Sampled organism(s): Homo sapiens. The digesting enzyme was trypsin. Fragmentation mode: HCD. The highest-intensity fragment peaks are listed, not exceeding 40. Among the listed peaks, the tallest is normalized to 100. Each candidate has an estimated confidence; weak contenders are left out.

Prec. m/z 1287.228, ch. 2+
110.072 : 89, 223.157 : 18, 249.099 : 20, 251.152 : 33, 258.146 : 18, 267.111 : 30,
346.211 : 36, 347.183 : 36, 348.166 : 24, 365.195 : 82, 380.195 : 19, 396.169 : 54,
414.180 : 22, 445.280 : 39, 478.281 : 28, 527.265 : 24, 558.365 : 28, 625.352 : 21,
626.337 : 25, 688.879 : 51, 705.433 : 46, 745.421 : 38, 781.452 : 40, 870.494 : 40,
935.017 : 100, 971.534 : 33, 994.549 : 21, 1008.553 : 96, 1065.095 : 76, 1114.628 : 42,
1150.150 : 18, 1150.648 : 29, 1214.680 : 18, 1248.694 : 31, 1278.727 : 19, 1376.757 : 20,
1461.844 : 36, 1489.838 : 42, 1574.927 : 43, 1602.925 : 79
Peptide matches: {"LNHIFRPQIEQIIHEFLVAQK": "high, 99%"}
Mods: none; Explained intensity: 96%; Bonds covered: 14 of 20; Taxon: Homo sapiens; Measured neutral mass: 2572.441 Da
Ion assignments:
110.072 : 89 immonium H, 223.157 : 18 int. HI-CO, 249.099 : 20 int. HE-H2O, 251.152 : 33 int. HI, 258.146 : 18 y2-NH3, 267.111 : 30 int. HE,
346.211 : 36 y3, 347.183 : 36 b3-H2O, 348.166 : 24 b3-NH3, 365.195 : 82 b3, 380.195 : 19 int. IHE, 396.169 : 54 int. HEF-H2O,
414.180 : 22 int. HEF, 445.280 : 39 y4, 478.281 : 28 b4, 527.265 : 24 int. IHEF, 558.365 : 28 y5, 625.352 : 21 b5,
626.337 : 25 ?, 688.879 : 51 b11^2, 705.433 : 46 y6, 745.421 : 38 b12^2, 781.452 : 40 b6, 870.494 : 40 b14^2,
935.017 : 100 b15^2, 971.534 : 33 y8, 994.549 : 21 ?, 1008.553 : 96 b16^2, 1065.095 : 76 b17^2, 1114.628 : 42 b18^2,
1150.150 : 18 b19^2, 1150.648 : 29 b19^2 13C, 1214.680 : 18 ?, 1248.694 : 31 b10, 1278.727 : 19 parent-NH3^2, 1376.757 : 20 b11,
1461.844 : 36 a12, 1489.838 : 42 b12, 1574.927 : 43 a13, 1602.925 : 79 b13